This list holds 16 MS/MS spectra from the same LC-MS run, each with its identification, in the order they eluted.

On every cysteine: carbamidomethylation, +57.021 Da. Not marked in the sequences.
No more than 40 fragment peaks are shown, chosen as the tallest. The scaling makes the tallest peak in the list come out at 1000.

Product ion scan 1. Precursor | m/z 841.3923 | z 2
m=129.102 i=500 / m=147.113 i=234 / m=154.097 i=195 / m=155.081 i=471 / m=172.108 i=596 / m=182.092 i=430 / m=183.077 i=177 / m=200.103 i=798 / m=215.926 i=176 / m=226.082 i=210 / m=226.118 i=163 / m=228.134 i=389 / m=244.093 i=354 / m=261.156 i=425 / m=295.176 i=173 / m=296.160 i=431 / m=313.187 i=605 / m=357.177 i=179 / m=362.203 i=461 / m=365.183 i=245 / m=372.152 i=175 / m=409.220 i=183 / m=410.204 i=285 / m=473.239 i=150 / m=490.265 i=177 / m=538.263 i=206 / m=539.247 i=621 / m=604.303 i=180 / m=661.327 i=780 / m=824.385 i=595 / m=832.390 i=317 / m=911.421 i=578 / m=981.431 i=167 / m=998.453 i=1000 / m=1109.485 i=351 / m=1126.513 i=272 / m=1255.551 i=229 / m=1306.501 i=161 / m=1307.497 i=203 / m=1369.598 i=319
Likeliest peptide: QALNEQSSYGNQTNK
Chance of being right: 0.99
Neutral mass: 1680.770 Da; Order not shown by the fragments: Q1-A2
Assigned peaks:
m/z 129.102: y(1)-H2O+
m/z 147.113: y(1)+
m/z 172.108: a(2)+
m/z 182.092: b(2)-H2O+
m/z 183.077: b(2)-NH3+
m/z 200.103: b(2)+
m/z 226.082: int(NE-H2O)
m/z 228.134: int(LN)
m/z 244.093: int(NE)
m/z 261.156: y(2)+
m/z 295.176: b(3)-H2O+
m/z 296.160: b(3)-NH3+
m/z 313.187: b(3)+
m/z 357.177: int(LNE)
m/z 362.203: y(3)+
m/z 372.152: int(NEQ)
m/z 409.220: b(4)-H2O+
m/z 410.204: b(4)-NH3+
m/z 473.239: y(4)-NH3+
m/z 490.265: y(4)+
m/z 538.263: b(5)-H2O+
m/z 539.247: b(5)-NH3+
m/z 604.303: y(5)+
m/z 661.327: y(6)+
m/z 824.385: y(7)+
m/z 832.390: prec-H2O++
m/z 911.421: y(8)+
m/z 981.431: y(9)-NH3+
m/z 998.453: y(9)+
m/z 1109.485: y(10)-NH3+
m/z 1126.513: y(10)+
m/z 1255.551: y(11)+
m/z 1369.598: y(12)+

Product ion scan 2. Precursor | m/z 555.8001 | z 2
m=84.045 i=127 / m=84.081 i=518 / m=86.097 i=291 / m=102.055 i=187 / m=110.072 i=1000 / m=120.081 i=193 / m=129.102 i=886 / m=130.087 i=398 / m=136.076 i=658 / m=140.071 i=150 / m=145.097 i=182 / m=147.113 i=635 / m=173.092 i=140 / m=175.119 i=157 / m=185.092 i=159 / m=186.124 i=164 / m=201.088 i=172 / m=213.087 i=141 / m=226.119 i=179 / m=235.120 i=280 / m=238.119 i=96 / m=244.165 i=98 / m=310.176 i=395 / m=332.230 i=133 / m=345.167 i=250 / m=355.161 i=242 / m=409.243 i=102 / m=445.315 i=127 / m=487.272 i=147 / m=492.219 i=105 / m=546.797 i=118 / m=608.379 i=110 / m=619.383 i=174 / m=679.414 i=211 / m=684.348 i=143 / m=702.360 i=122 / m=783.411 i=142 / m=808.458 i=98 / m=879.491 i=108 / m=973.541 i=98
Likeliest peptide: HPQEPIVYK
Chance of being right: 0.99
Neutral mass: 1109.586 Da; Order not shown by the fragments: Q3-E4, P5-I6
Assigned peaks:
m/z 84.045: Imm-E-H2O
m/z 84.081: Imm-K-NH3
m/z 86.097: Imm-L/I
m/z 102.055: Imm-E
m/z 110.072: Imm-H
m/z 129.102: y(1)-H2O+
m/z 130.087: y(1)-NH3+
m/z 136.076: Imm-Y
m/z 147.113: y(1)+
m/z 226.119: int(PQ)
m/z 235.120: b(2)+
m/z 310.176: y(2)+
m/z 345.167: b(3)-H2O+
m/z 355.161: int(PQE)
m/z 409.243: y(3)+
m/z 487.272: y(8)++
m/z 492.219: b(4)+
m/z 546.797: prec-H2O++
m/z 619.383: y(5)+
m/z 684.348: b(6)-H2O+
m/z 702.360: b(6)+
m/z 783.411: b(7)-H2O+
m/z 973.541: y(8)+

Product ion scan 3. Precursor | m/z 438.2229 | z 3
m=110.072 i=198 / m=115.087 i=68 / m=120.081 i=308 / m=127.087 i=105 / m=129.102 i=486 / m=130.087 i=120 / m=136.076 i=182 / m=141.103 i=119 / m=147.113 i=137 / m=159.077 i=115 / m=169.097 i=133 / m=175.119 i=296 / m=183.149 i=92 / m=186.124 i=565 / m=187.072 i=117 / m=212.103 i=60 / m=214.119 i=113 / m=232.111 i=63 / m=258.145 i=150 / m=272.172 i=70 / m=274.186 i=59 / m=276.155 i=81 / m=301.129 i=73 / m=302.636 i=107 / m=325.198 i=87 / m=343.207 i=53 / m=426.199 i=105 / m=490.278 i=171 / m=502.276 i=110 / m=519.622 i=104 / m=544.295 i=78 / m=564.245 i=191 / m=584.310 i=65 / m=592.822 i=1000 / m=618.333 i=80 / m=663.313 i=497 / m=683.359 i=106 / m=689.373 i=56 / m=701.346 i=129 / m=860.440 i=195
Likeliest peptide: TPIYHPNVDEK
Chance of being right: 0.90
Neutral mass: 1311.647 Da; Order not shown by the fragments: T1-H5, P6-D9
Assigned peaks:
m/z 110.072: Imm-H
m/z 129.102: y(1)-H2O+
m/z 130.087: y(1)-NH3+
m/z 136.076: Imm-Y
m/z 147.113: y(1)+
m/z 258.145: y(2)-H2O+
m/z 276.155: y(2)+
m/z 701.346: y(6)+

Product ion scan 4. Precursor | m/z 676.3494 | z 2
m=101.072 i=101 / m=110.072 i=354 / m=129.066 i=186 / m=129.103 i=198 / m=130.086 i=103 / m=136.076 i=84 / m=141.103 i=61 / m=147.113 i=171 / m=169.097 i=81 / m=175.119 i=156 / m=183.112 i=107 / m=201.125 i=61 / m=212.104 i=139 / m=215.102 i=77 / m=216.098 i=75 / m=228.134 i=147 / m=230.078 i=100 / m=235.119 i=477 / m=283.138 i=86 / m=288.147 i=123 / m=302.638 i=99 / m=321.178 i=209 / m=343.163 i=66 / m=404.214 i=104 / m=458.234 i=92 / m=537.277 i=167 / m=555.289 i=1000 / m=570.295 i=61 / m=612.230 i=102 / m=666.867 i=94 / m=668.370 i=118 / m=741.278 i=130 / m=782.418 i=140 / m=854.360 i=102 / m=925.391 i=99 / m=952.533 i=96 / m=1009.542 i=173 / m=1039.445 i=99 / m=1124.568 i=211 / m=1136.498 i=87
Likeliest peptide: GAVDGGLNIPHSSK
Chance of being right: 0.99
Neutral mass: 1350.684 Da; Order not shown by the fragments: G1-A2, G6-L7
Assigned peaks:
m/z 101.072: a(2)+
m/z 110.072: Imm-H
m/z 129.066: b(2)+
m/z 129.103: y(1)-H2O+
m/z 130.086: y(1)-NH3+
m/z 147.113: y(1)+
m/z 215.102: int(VD)
m/z 228.134: b(3)+
m/z 230.078: int(DGG)
m/z 235.119: int(PH)
m/z 321.178: y(3)+
m/z 343.163: b(4)+
m/z 458.234: y(4)+
m/z 537.277: y(5)-H2O+
m/z 555.289: y(5)+
m/z 570.295: b(7)+
m/z 668.370: y(6)+
m/z 782.418: y(7)+
m/z 952.533: y(9)+
m/z 1009.542: y(10)+
m/z 1124.568: y(11)+

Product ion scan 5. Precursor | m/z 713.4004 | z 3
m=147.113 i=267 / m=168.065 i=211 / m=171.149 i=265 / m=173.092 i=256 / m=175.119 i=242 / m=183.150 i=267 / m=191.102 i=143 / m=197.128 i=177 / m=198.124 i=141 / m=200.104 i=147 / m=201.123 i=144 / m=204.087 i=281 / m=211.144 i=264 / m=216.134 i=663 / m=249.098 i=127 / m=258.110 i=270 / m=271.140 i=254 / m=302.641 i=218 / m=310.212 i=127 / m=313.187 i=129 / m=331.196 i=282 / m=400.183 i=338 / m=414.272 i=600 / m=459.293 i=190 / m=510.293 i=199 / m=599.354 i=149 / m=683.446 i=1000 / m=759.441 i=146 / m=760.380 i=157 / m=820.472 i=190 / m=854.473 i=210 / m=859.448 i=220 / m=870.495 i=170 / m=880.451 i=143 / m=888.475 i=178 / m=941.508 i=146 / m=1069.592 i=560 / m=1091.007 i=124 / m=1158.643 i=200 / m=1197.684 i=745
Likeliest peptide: AAQEVGGISKPLVESVNPSKK
Chance of being right: 0.90
Neutral mass: 2137.179 Da; Order not shown by the fragments: A1-Q3, G6-K10, P11-V13, S15-N17, P18-K20
Assigned peaks:
m/z 147.113: y(1)+
m/z 271.140: b(3)+
m/z 310.212: int(PLV)
m/z 313.187: int(SKP)
m/z 400.183: b(4)+
m/z 459.293: y(4)+
m/z 759.441: y(7)+
m/z 820.472: y(16)++
m/z 888.475: y(8)+
m/z 941.508: b(10)+
m/z 1069.592: prec++
m/z 1197.684: y(11)+

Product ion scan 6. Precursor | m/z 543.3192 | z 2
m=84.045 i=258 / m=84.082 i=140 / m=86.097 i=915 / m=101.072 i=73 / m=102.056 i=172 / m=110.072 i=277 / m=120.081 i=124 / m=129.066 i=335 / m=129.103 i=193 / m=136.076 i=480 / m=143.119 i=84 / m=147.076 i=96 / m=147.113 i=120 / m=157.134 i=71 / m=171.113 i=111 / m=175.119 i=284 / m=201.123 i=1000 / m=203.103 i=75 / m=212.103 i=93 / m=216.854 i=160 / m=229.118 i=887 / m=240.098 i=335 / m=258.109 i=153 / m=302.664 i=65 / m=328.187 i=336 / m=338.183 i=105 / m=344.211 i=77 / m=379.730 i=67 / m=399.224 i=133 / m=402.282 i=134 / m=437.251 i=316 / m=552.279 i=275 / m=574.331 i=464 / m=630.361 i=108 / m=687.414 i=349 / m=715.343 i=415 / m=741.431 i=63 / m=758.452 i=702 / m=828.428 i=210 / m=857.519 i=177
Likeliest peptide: DLVALGDRVK
Chance of being right: 0.99
Neutral mass: 1084.624 Da; Order not shown by the fragments: D1-L2, G6-D7, R8-V9
Assigned peaks:
m/z 84.082: Imm-K-NH3
m/z 86.097: Imm-L/I
m/z 129.103: y(1)-H2O+
m/z 143.119: int(VA-CO)
m/z 147.113: y(1)+
m/z 171.113: int(VA)
m/z 201.123: a(2)+
m/z 229.118: b(2)+
m/z 328.187: b(3)+
m/z 344.211: y(6)++
m/z 379.730: y(7)++
m/z 399.224: b(4)+
m/z 402.282: y(3)+
m/z 574.331: y(5)+
m/z 687.414: y(6)+
m/z 741.431: y(7)-NH3+
m/z 758.452: y(7)+
m/z 857.519: y(8)+
Likely interfering peptide: EQIYDVYR/2 at m/z 543.27, with y(1)+ 175.119, b(2)+ 258.109, y(2)+ 338.183, y(3)+ 437.251, y(4)+ 552.279, y(5)+ 715.343, y(6)+ 828.428

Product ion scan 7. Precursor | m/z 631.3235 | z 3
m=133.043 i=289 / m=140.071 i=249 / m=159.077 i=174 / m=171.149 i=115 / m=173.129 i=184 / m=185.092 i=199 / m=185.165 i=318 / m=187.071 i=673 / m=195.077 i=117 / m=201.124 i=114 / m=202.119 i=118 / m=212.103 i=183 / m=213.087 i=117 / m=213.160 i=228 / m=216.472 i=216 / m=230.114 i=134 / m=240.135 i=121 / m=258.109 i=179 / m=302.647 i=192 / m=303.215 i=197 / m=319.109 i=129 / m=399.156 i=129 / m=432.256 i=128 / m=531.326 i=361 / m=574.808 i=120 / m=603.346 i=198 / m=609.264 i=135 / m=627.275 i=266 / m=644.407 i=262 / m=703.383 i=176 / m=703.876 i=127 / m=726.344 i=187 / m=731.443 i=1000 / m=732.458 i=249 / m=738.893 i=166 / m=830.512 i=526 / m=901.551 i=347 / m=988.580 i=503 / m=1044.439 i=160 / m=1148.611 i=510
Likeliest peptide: QTGEAGTVCSAVSIVERK
Chance of being right: 0.99
Neutral mass: 1890.949 Da; Order not shown by the fragments: Q1-T2, G3-E4, G6-V8, R17-K18
Assigned peaks:
m/z 133.043: Imm-C(cam)
m/z 159.077: int(TG)
m/z 173.129: int(TV-CO)
m/z 185.165: int(IV-CO)
m/z 187.071: int(GE)
m/z 201.124: int(TV)
m/z 202.119: a(2)+
m/z 212.103: b(2)-H2O+
m/z 213.087: b(2)-NH3+
m/z 213.160: int(IV)
m/z 230.114: b(2)+
m/z 258.109: int(GEA)
m/z 303.215: y(2)+
m/z 319.109: int(CSA)
m/z 399.156: b(4)-NH3+
m/z 432.256: y(3)+
m/z 531.326: y(4)+
m/z 574.808: y(10)++
m/z 627.275: b(7)-H2O+
m/z 644.407: y(5)+
m/z 703.383: y(13)++
m/z 726.344: b(8)-H2O+
m/z 731.443: y(6)+
m/z 738.893: y(14)++
m/z 830.512: y(7)+
m/z 901.551: y(8)+
m/z 988.580: y(9)+
m/z 1044.439: b(11)-H2O+
m/z 1148.611: y(10)+

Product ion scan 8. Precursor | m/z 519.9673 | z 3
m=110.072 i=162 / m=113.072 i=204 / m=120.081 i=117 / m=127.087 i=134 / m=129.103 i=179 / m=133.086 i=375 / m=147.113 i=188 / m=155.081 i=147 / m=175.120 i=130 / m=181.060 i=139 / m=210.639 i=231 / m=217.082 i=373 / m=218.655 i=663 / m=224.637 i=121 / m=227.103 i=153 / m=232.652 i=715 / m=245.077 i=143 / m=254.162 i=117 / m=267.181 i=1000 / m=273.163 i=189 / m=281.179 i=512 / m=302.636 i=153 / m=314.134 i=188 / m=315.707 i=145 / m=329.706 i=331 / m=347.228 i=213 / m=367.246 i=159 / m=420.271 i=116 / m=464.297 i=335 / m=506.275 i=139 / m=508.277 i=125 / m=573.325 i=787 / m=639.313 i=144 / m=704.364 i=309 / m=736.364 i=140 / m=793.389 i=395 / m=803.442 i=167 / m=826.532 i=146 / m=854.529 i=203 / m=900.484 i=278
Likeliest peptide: LPRPPPPVMPESLK
Chance of being right: 0.99
Neutral mass: 1556.880 Da; Order not shown by the fragments: L1-R3, P7-V8, P10-E11, S12-L13
Assigned peaks:
m/z 129.103: y(1)-H2O+
m/z 147.113: y(1)+
m/z 175.120: b(3)-H2O++
m/z 217.082: int(ES)
m/z 227.103: int(PE)
m/z 232.652: b(4)++
m/z 254.162: int(PR)
m/z 281.179: b(5)++
m/z 314.134: int(PES)
m/z 329.706: b(6)++
m/z 347.228: y(3)+
m/z 367.246: b(3)+
m/z 464.297: b(4)+
m/z 573.325: y(5)+
m/z 704.364: y(6)+
m/z 826.532: a(8)+
m/z 854.529: b(8)+
m/z 900.484: y(8)+

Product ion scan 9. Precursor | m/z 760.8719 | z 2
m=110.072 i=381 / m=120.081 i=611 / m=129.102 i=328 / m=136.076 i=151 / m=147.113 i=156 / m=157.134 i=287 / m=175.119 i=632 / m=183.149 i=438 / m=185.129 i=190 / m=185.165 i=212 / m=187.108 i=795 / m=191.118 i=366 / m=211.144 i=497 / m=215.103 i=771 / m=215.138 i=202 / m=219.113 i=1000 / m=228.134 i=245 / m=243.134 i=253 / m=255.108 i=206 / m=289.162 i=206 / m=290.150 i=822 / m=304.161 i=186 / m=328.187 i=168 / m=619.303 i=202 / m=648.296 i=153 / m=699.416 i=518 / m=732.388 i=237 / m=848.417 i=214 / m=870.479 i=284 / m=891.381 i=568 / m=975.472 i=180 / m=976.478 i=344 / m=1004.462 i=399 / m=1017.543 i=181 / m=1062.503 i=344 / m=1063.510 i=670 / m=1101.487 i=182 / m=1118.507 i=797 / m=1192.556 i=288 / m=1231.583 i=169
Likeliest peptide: FAAINLENTEENR
Chance of being right: 0.99
Neutral mass: 1519.729 Da; Order not shown by the fragments: F1-A2, E7-N8, T9-E11
Assigned peaks:
m/z 120.081: Imm-F
m/z 175.119: y(1)+
m/z 191.118: a(2)+
m/z 219.113: b(2)+
m/z 289.162: y(2)+
m/z 290.150: b(3)+
m/z 648.296: y(5)+
m/z 891.381: y(7)+
m/z 1004.462: y(8)+
m/z 1101.487: y(9)-NH3+
m/z 1118.507: y(9)+
m/z 1231.583: y(10)+
Likely interfering peptide: DVLESGADLSVEER/2 at m/z 759.87, with b(2)+ 215.103, y(2)+ 304.161, b(3)+ 328.187, y(5)+ 619.303, y(6)+ 732.388, y(9)+ 975.472, y(10)+ 1062.503

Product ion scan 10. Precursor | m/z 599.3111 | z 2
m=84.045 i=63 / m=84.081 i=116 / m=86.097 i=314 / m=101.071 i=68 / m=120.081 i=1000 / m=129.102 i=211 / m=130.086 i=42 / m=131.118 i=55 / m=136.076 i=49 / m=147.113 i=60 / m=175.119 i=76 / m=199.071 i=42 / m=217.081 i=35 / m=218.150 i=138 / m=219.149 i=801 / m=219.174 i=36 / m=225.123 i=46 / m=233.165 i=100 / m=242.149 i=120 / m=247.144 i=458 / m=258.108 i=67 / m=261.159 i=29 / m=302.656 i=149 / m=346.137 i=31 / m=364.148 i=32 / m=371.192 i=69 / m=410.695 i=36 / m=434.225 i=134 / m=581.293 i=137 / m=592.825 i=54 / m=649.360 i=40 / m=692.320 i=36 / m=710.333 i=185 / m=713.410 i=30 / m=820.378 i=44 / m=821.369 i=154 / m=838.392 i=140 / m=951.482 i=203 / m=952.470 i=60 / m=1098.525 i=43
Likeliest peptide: VFLQEFSEAK
Chance of being right: 0.99
Neutral mass: 1196.608 Da; Order not shown by the fragments: V1-F2, S7-E8
Assigned peaks:
m/z 84.045: Imm-E-H2O
m/z 84.081: Imm-K-NH3
m/z 86.097: Imm-L/I
m/z 101.071: Imm-Q
m/z 120.081: Imm-F
m/z 129.102: y(1)-H2O+
m/z 130.086: y(1)-NH3+
m/z 147.113: y(1)+
m/z 199.071: int(SE-H2O)
m/z 217.081: int(SE)
m/z 218.150: y(2)+
m/z 219.149: a(2)+
m/z 233.165: int(FL-CO)
m/z 242.149: int(LQ)
m/z 247.144: b(2)+
m/z 258.108: int(QE)
m/z 261.159: int(FL)
m/z 346.137: int(EFS-H2O)
m/z 364.148: int(EFS)
m/z 371.192: int(LQE)
m/z 410.695: y(7)-H2O++
m/z 434.225: y(4)+
m/z 581.293: y(5)+
m/z 692.320: y(6)-H2O+
m/z 710.333: y(6)+
m/z 820.378: y(7)-H2O+
m/z 821.369: y(7)-NH3+
m/z 838.392: y(7)+
m/z 951.482: y(8)+

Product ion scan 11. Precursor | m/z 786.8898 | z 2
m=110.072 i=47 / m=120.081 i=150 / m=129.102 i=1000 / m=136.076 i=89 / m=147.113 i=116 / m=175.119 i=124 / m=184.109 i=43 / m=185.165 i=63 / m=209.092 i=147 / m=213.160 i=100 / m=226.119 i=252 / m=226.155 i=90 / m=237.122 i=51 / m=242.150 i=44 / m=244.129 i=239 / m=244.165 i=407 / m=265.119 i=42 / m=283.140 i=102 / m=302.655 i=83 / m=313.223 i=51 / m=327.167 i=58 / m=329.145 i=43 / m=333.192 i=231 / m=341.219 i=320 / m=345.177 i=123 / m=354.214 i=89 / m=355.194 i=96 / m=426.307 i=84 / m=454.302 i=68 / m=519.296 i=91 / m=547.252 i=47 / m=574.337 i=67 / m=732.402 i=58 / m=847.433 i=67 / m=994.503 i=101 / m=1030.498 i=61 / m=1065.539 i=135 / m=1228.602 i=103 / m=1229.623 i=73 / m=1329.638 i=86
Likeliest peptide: DKTYAFDNVFQPK
Chance of being right: 0.99
Neutral mass: 1571.765 Da; Order not shown by the fragments: D1-K2, N8-V9, F10-Q11
Assigned peaks:
m/z 120.081: Imm-F
m/z 129.102: y(1)-H2O+
m/z 136.076: Imm-Y
m/z 147.113: y(1)+
m/z 226.119: b(2)-H2O+
m/z 226.155: y(2)-H2O+
m/z 237.122: int(TY-CO)
m/z 244.129: b(2)+
m/z 244.165: y(2)+
m/z 265.119: int(TY)
m/z 327.167: b(3)-H2O+
m/z 329.145: int(DNV)
m/z 345.177: b(3)+
m/z 354.214: y(3)-H2O+
m/z 355.194: y(3)-NH3+
m/z 519.296: y(4)+
m/z 732.402: y(6)+
m/z 847.433: y(7)+
m/z 994.503: y(8)+
m/z 1065.539: y(9)+
m/z 1228.602: y(10)+
m/z 1329.638: y(11)+

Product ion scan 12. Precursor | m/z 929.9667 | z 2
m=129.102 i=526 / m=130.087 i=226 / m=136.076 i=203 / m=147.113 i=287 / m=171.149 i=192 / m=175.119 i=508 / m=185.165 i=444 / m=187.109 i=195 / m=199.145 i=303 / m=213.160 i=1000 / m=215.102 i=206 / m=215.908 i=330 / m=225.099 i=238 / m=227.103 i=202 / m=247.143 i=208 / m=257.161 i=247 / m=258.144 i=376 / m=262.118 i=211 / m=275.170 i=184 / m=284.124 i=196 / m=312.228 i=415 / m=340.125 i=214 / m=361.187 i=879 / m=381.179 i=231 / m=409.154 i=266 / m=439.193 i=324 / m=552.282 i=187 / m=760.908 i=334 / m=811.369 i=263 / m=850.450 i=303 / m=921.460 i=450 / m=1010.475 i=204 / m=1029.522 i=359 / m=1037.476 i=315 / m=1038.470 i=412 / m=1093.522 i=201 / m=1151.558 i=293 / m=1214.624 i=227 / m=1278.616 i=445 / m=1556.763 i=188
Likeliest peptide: RFGSEFSPELQASFQK as its M+1 isotope
Chance of being right: 0.85
Neutral mass: 1857.919 Da (M+1 peak); Order not shown by the fragments: R1-S7, P8-E9, L10-Q11, A12-F14
Assigned peaks:
m/z 129.102: y(1)-H2O+
m/z 130.087: y(1)-NH3+
m/z 147.113: y(1)+
m/z 257.161: y(2)-H2O+
m/z 258.144: y(2)-NH3+
m/z 275.170: y(2)+
m/z 811.369: b(7)+
m/z 1029.522: y(9)-H2O+
m/z 1037.476: b(9)+
m/z 1038.470: b(9)+ isotope
m/z 1278.616: b(11)+

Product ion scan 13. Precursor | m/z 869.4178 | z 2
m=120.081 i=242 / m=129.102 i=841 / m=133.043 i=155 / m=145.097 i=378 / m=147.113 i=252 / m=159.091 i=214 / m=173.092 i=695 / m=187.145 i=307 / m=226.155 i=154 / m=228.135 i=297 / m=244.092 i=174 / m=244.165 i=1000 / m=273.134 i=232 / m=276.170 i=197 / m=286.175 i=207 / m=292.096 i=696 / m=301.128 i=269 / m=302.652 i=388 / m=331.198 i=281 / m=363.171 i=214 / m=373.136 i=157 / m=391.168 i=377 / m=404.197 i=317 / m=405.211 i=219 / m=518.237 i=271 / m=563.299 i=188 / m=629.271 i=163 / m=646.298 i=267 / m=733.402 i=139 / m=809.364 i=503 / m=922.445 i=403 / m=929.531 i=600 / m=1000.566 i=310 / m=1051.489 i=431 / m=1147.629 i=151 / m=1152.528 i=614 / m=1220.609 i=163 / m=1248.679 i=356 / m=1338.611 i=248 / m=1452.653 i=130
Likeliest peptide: TAINWTELYQNCPK
Chance of being right: 0.99
Neutral mass: 1736.821 Da; Order not shown by the fragments: T1-A2
Assigned peaks:
m/z 129.102: y(1)-H2O+
m/z 133.043: Imm-C(cam)
m/z 145.097: a(2)+
m/z 147.113: y(1)+
m/z 159.091: Imm-W
m/z 173.092: b(2)+
m/z 226.155: y(2)-H2O+
m/z 228.135: int(IN)
m/z 244.165: y(2)+
m/z 273.134: int(NW-CO)
m/z 286.175: b(3)+
m/z 301.128: int(NW)
m/z 404.197: y(3)+
m/z 405.211: int(LYQ)
m/z 518.237: y(4)+
m/z 629.271: y(5)-NH3+
m/z 646.298: y(5)+
m/z 809.364: y(6)+
m/z 922.445: y(7)+
m/z 1051.489: y(8)+
m/z 1152.528: y(9)+
m/z 1220.609: b(10)+
m/z 1338.611: y(10)+
m/z 1452.653: y(11)+
Likely interfering peptide: SGM[Oxidation]VVTFAPVGISTEVK/2 at m/z 869.46, with b(3)+ 292.096, b(4)+ 391.168, y(9)+ 929.531, y(10)+ 1000.566, y(11)+ 1147.629, y(12)+ 1248.679

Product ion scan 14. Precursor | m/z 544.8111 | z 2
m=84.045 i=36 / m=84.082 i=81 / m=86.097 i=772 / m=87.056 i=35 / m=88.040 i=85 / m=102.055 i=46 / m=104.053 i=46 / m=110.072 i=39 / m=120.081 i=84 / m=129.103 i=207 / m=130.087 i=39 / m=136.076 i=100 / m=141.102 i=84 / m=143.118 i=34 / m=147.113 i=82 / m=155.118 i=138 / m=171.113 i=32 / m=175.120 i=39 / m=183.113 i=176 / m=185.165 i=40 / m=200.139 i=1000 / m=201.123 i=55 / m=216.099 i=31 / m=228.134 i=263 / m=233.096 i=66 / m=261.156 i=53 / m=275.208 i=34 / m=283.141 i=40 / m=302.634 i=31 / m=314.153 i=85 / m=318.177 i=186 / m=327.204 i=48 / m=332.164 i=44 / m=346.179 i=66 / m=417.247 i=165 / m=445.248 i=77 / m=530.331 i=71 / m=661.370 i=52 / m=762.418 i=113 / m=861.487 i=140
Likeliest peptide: NIVTMLVGNK
Chance of being right: 0.99
Neutral mass: 1087.608 Da; Order not shown by the fragments: N1-I2
Assigned peaks:
m/z 84.082: Imm-K-NH3
m/z 86.097: Imm-L/I
m/z 87.056: a(1)+
m/z 104.053: Imm-M
m/z 129.103: y(1)-H2O+
m/z 130.087: y(1)-NH3+
m/z 147.113: y(1)+
m/z 183.113: int(VT-H2O)
m/z 200.139: a(2)+
m/z 201.123: int(VT)
m/z 228.134: b(2)+
m/z 233.096: int(TM)
m/z 261.156: y(2)+
m/z 314.153: int(VTM-H2O)
m/z 318.177: y(3)+
m/z 327.204: b(3)+
m/z 332.164: int(VTM)
m/z 346.179: int(TML)
m/z 417.247: y(4)+
m/z 445.248: int(IVTM)
m/z 530.331: y(5)+
m/z 661.370: y(6)+
m/z 762.418: y(7)+
m/z 861.487: y(8)+

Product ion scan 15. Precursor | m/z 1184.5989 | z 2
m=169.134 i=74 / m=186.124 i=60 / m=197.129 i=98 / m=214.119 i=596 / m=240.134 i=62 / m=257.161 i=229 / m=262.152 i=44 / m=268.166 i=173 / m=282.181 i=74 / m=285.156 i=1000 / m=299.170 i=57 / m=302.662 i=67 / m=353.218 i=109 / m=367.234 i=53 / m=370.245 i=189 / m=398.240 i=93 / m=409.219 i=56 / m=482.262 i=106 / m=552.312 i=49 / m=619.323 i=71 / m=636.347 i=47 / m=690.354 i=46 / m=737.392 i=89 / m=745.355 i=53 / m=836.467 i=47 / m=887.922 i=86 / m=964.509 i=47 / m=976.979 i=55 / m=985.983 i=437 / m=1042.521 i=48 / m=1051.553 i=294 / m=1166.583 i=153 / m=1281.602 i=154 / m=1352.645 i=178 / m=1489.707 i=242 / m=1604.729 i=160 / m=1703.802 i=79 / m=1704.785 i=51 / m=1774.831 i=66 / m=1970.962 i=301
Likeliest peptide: GGVAIPVAVDHADDSQVTNLFSR
Chance of being right: 0.99
Neutral mass: 2367.183 Da; Order not shown by the fragments: G1-V3, P6-V7, S15-Q16, N19-L20, S22-R23
Assigned peaks:
m/z 169.134: int(PV-CO)
m/z 186.124: a(3)+
m/z 197.129: int(PV)
m/z 214.119: b(3)+
m/z 257.161: a(4)+
m/z 262.152: y(2)+
m/z 268.166: int(PVA)
m/z 282.181: int(AIP)
m/z 285.156: b(4)+
m/z 367.234: int(PVAV)
m/z 370.245: a(5)+
m/z 398.240: b(5)+
m/z 409.219: y(3)+
m/z 482.262: int(PVAVD)
m/z 619.323: y(5)-NH3+
m/z 636.347: y(5)+
m/z 737.392: y(6)+
m/z 745.355: y(13)++
m/z 836.467: y(7)+
m/z 887.922: y(16)++
m/z 976.979: y(18)-H2O++
m/z 985.983: y(18)++
m/z 1042.521: y(19)++
m/z 1051.553: y(9)+
m/z 1166.583: y(10)+
m/z 1281.602: y(11)+
m/z 1352.645: y(12)+
m/z 1489.707: y(13)+
m/z 1604.729: y(14)+
m/z 1703.802: y(15)+
m/z 1774.831: y(16)+
m/z 1970.962: y(18)+

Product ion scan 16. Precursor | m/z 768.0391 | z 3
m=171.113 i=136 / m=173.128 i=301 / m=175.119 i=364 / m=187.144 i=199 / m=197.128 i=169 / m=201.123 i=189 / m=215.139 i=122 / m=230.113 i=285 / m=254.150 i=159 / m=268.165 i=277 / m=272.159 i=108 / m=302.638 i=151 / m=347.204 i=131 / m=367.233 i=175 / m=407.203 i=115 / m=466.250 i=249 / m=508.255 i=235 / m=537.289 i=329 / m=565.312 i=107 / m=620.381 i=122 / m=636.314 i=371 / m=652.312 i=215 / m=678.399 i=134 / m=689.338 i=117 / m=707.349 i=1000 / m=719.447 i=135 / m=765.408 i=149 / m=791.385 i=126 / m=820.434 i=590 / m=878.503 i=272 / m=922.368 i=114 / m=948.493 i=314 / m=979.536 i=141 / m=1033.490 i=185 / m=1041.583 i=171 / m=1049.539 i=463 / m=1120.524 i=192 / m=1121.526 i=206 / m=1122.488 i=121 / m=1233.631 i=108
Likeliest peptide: ASYGVEDAEFAITQLAQTTMR
Chance of being right: 0.90
Neutral mass: 2301.095 Da; Order not shown by the fragments: A1-I12, T19-M20
Assigned peaks:
m/z 175.119: y(1)+
m/z 187.144: int(IT-CO)
m/z 197.128: int(IT-H2O)
m/z 215.139: int(IT)
m/z 230.113: int(TQ)
m/z 407.203: y(3)+
m/z 508.255: y(4)+
m/z 636.314: y(5)+
m/z 689.338: y(6)-H2O+
m/z 707.349: y(6)+
m/z 820.434: y(7)+
m/z 948.493: y(8)+
m/z 1049.539: y(9)+
Likely interfering peptide: TVPVAVPGVVFLSGGQSELDATR/3 at m/z 767.08, with b(2)+ 201.123, y(3)+ 347.204, y(7)+ 791.385, y(10)+ 1033.490, y(11)+ 1120.524

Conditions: The sample material stems from Echinococcus multilocularis. Sample conditions: material: metacestode vesicle tissue; method: nanoLC C18, Q Exactive, data-dependent label-free. Protease: trypsin. MS/MS fragmentation: HCD.